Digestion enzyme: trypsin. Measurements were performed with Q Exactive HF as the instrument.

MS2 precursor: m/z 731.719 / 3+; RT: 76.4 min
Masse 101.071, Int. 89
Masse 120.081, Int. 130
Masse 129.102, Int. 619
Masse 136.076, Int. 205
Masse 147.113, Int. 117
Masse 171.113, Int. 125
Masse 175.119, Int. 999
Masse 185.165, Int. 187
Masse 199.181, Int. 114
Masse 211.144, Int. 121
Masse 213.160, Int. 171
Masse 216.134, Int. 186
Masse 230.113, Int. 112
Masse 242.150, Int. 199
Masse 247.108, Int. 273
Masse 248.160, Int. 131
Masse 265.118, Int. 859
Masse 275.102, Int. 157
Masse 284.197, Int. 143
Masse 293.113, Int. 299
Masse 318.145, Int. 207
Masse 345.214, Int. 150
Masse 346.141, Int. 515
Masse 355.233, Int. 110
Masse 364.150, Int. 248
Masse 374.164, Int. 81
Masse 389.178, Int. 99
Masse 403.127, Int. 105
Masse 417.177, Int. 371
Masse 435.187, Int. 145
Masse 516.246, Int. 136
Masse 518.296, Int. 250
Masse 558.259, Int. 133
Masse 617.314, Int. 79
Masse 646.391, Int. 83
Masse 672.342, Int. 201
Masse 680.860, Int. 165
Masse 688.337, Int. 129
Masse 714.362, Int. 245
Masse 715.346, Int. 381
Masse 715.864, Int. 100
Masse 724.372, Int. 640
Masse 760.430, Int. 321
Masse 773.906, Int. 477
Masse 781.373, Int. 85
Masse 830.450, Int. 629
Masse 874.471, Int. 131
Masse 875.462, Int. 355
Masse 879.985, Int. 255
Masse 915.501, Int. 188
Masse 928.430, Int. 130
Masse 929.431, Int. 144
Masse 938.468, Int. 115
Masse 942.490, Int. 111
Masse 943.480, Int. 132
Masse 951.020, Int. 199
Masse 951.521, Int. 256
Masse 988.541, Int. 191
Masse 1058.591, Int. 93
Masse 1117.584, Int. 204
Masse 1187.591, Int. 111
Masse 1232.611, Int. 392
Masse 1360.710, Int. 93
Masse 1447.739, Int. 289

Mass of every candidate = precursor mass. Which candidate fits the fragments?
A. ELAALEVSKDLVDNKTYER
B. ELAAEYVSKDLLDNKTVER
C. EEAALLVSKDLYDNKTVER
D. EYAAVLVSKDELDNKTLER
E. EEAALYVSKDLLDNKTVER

Option: D; peptide: EYAAVLVSKDELDNKTLER. Totals of matched b and y ions: 1 for A, 3 for B, 3 for C, 20 for D and 3 for E.

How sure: almost certain
Fragment annotation: 136.076 -> immonium Y | 171.113 -> AV internal | 175.119 -> y1 | 185.165 -> VL-CO internal | 213.160 -> VL internal | 216.134 -> SK internal | 242.150 -> AAV internal | 265.118 -> a2 | 275.102 -> b2-H2O | 284.197 -> AVL internal | 293.113 -> b2 | 346.141 -> b3-H2O | 355.233 -> AAVL internal | 364.150 -> b3 | 417.177 -> b4-H2O | 435.187 -> b4 | 516.246 -> b5-H2O | 518.296 -> y4 | 646.391 -> y5 | 672.342 -> y11-NH3²⁺ | 680.860 -> y11²⁺ | 715.864 -> y12-NH3²⁺ | 724.372 -> y12²⁺ | 760.430 -> y6 | 773.906 -> y13²⁺ | 830.450 -> y14²⁺ | 875.462 -> y7 | 879.985 -> y15²⁺ | 915.501 -> y16²⁺ | 951.020 -> y17²⁺ | 951.521 -> y17²⁺ M+1 | 988.541 -> y8 | 1117.584 -> y9 | 1187.591 -> b11-H2O | 1232.611 -> y10 | 1360.710 -> y11 | 1447.739 -> y12